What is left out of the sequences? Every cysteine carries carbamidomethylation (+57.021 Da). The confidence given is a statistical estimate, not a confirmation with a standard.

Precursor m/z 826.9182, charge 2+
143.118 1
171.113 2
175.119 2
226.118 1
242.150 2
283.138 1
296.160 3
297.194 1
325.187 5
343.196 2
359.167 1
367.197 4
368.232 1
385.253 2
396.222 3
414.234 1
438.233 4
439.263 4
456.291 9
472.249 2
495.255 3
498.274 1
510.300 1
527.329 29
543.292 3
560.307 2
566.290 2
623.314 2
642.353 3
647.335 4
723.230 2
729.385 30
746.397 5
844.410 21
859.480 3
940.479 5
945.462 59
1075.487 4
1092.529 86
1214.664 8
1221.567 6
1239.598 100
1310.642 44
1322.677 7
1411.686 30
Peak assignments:
175.119,y_1 +R
456.291,y_4 +PLA
527.329,y_5 +A
642.353,y_6 +D
729.385,y_7 +S
844.410,y_8 +D
945.462,y_9 +T
1092.529,y_10 +F
1239.598,y_11 +F
1310.642,y_12 +A
1411.686,y_13 +T
171.113,b_2 +GL
242.150,b_3 +A
343.196,b_4 +T
414.234,b_5 +A
439.263,y_4-NH3
510.300,y_5-NH3
325.187,b_4-H2O
396.222,b_5-H2O
543.292,b_6-H2O
143.118,a_2
Ranked matches:
- GLATAFFTDSDAPLAR, 99%
Molecular formula: C74H113N19O24
Calculated mass: 1651.8206 Da
Mass error: +0.8 ppm
Bonds covered: 12 of 15
From protein: RNA helicase (CHLRE_10g427700v5, A0A2K3D9L7)

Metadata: The sample comes from Chlamydomonas reinhardtii. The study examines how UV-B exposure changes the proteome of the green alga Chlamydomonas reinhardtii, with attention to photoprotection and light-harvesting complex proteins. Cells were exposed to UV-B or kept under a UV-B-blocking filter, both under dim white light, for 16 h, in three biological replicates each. Sample details: material: cells, membrane-enriched pellet; treatment: UV-B; time: 16 h; medium: High Salt Medium. Protease used: trypsin. MS instrument: Q Exactive HF.